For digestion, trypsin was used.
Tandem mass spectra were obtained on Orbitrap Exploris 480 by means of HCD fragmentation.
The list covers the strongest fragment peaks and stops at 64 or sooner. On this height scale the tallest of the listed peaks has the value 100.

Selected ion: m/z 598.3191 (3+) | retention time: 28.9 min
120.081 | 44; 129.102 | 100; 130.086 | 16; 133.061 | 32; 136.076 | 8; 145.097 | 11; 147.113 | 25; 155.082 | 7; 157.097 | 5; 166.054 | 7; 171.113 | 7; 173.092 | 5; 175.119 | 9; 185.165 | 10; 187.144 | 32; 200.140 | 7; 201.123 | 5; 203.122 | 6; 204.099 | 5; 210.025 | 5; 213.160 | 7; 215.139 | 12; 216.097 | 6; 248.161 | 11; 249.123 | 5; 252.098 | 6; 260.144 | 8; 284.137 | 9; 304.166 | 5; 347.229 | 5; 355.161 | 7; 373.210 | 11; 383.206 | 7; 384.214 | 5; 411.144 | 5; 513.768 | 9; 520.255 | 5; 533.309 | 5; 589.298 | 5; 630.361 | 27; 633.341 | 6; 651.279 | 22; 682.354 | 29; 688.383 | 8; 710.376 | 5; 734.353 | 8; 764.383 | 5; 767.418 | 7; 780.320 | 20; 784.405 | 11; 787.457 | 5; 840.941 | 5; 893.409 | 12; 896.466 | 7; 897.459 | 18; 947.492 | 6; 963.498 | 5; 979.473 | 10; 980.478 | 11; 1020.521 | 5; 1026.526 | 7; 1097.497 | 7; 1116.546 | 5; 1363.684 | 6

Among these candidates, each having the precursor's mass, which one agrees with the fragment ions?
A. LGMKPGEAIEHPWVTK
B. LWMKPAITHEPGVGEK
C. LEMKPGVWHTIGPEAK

A, peptide LGMKPGEAIEHPWVTK. In terms of matched b and y ions, the counts are 14 for A, 1 for B and 1 for C.

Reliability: confident
Labelled peaks:
m/z 129.102: y1-H2O
m/z 130.086: y1-NH3
m/z 147.113: y1
m/z 171.113: b2
m/z 248.161: y2
m/z 347.229: y3
m/z 355.161: internal PGEA
m/z 383.206: internal PWV
m/z 384.214: y6(2+)
m/z 513.768: b10(2+)
m/z 533.309: y4
m/z 630.361: y5
m/z 682.354: y12(2+)
m/z 764.383: b14-H2O(2+)
m/z 767.418: y6
m/z 784.405: b8
m/z 896.466: y7
m/z 1026.526: b10
m/z 1363.684: y12